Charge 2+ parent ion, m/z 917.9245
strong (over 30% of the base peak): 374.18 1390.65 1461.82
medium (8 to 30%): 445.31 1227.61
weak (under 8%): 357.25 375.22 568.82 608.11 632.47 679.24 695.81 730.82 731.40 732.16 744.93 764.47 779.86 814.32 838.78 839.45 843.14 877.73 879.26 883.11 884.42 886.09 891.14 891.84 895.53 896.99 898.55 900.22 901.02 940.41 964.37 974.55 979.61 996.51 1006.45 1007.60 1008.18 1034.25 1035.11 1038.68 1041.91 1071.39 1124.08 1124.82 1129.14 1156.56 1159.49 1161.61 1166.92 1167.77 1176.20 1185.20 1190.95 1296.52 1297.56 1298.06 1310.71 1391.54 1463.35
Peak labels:
  374.18 y4
  445.31 y5 +A
  679.24 y7 +AY
  839.45 y8 +C[Carbamidomethyl]
  940.41 y9 +T
  1071.39 y10 +M
  764.47 b4
  895.53 b5 +M
  996.51 b6 +T
  1156.56 b7 +C[Carbamidomethyl]
  1227.61 b8 +A
  1390.65 b9 +Y
  1461.82 b10 +A
  375.22 y4 13C
  1391.54 b9 13C
Match: [TMTpro]-SSWVMTC[Carbamidomethyl]AYAPSGN
Match confidence: 0.99
Formula: C73[13C]7H120N18[15N]2O25S2 | Precursor error: -0.3 ppm | Explained intensity: 66% | Observed mass: 1833.834 Da | Peptide ends: one end was not made by the enzyme

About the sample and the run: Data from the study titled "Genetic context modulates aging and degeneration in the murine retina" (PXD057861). The sample was prepared from Mus musculus. Sample details: material: retina; mixed conditions: nine mouse strains at 4, 12 and 18 months, both sexes, plus pooled carrier channel. For digestion, trypsin was used. Peptides were fragmented with CID and the spectra were recorded on Orbitrap Eclipse. MS2 resolution: low (0.5 m/z tolerance).